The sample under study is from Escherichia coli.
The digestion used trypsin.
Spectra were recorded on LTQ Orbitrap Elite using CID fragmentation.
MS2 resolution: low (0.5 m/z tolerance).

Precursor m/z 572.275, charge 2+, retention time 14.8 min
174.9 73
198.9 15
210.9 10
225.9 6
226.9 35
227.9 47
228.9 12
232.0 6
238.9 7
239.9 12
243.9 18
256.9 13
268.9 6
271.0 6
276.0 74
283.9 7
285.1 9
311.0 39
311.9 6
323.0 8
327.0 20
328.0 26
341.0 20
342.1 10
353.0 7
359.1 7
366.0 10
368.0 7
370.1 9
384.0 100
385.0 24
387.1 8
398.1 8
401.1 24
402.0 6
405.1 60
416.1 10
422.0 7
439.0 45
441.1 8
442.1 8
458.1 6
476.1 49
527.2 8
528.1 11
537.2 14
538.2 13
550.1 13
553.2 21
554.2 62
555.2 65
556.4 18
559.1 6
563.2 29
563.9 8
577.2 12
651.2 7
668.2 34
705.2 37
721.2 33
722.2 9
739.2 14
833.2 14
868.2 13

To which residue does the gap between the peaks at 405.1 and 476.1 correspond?
The distance between the peaks is 71.0, which fits the residue mass of alanine (A), 71.0.

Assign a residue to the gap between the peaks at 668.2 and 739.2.
They sit 71.0 apart, and that matches alanine (A) (residue mass 71.0).

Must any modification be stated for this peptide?
Yes. Mods: cyclisation to pyroglutamate on the N-terminus.

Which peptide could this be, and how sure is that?
(pyro)-QAQQQTAETR
Probability: 0.99

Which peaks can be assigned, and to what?
m/z 174.9: y1+
m/z 276.0: y2+
m/z 311.0: b3+
m/z 353.0: y6++
m/z 387.1: y3-H2O+
m/z 405.1: y3+
m/z 422.0: b4-NH3+
m/z 439.0: b4+
m/z 458.1: y4-H2O+
m/z 476.1: y4+
m/z 550.1: b5-NH3+
m/z 559.1: y5-H2O+
m/z 563.2: precursor-H2O++
m/z 577.2: y5+
m/z 651.2: b6-NH3+
m/z 668.2: b6+
m/z 705.2: y6+
m/z 721.2: b7-H2O+
m/z 722.2: b7-H2O+ iso1
m/z 739.2: b7+
m/z 833.2: y7+
m/z 868.2: b8+

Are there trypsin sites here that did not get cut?
It has none.